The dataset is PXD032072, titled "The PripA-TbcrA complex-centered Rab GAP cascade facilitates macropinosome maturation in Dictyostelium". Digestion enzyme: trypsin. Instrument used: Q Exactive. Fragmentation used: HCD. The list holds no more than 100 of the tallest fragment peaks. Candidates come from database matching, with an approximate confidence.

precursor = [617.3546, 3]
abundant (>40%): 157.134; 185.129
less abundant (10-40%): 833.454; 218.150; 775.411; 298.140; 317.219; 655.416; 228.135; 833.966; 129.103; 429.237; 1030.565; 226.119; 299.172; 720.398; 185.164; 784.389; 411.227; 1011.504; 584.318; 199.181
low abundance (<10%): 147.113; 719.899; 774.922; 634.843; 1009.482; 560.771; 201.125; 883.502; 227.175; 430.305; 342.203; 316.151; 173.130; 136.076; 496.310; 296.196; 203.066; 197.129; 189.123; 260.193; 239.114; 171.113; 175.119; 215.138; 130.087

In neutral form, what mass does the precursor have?
Multiplying (m/z − 1.00728) by 3 gives a neutral mass of 1849.042 Da.

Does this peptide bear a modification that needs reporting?
No, there is none to report.

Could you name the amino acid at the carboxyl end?
Lysine, K.

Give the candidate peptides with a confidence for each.
AIVQAVTHFNNPQIVAK
Conf.: 99%

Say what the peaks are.
mz,ion
129.103,y1-H2O
130.087,y1-NH3
147.113,y1
157.134,a2
171.113,int AV
185.129,b2
201.125,y2-NH3
218.150,y2
226.119,int PQ
228.135,int VQ
239.114,int TH
299.172,int VQA
317.219,y3
430.305,y4
584.318,y10^2
634.843,y11^2
655.416,y6
719.899,y13^2
774.922,y14-H2O^2
775.411,y14-NH3^2
833.454,y15^2
883.502,y8
1030.565,y9